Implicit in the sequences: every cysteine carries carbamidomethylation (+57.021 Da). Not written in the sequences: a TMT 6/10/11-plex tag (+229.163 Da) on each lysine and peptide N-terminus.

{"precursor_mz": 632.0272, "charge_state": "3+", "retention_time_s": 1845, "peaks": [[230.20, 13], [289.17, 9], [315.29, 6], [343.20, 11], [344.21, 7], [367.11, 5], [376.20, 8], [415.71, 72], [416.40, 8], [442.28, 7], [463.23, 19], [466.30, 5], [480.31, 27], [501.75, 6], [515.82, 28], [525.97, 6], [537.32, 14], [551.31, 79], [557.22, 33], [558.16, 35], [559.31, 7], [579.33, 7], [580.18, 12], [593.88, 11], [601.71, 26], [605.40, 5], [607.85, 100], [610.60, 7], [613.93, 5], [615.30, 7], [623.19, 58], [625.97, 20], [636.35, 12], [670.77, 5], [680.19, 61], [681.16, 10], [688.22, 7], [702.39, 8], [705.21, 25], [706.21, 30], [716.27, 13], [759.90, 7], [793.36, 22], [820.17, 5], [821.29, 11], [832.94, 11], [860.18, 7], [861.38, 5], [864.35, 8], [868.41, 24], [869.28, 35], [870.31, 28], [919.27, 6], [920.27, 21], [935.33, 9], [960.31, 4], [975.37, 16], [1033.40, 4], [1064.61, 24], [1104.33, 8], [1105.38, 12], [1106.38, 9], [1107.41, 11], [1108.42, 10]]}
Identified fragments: y1 at 376.20; y2 at 463.23; y3 at 623.19; y4 at 680.19; y5 at 793.36; y6 at 864.35; y7 at 935.33; y8 at 1064.61; b3++ at 415.71; b4++ at 480.31; b5++ at 515.82; b6++ at 551.31; b7++ at 607.85; b8++ at 636.35; b9++ at 716.27; b10++ at 759.90; y3-H2O at 605.40; p-H2O+++ at 625.97; y4 iso1 at 681.16
Ranking:
1. KQDEAALGCSK (near certain, 99%)
Mods: only the fixed ones
Share of listed intensity explained: 51%
Source protein: Ectopic P granules protein 5 homolog (Epg5, Q80TA9)
Taxon: Mus musculus
Precursor neutral mass: 1893.060 Da
Order taken from the database: K1-D3

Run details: The specimen is from Mus musculus. The protein sample was treated with trypsin for digestion. Which fragmentation method? CID. MS2 resolution: low (0.5 m/z tolerance).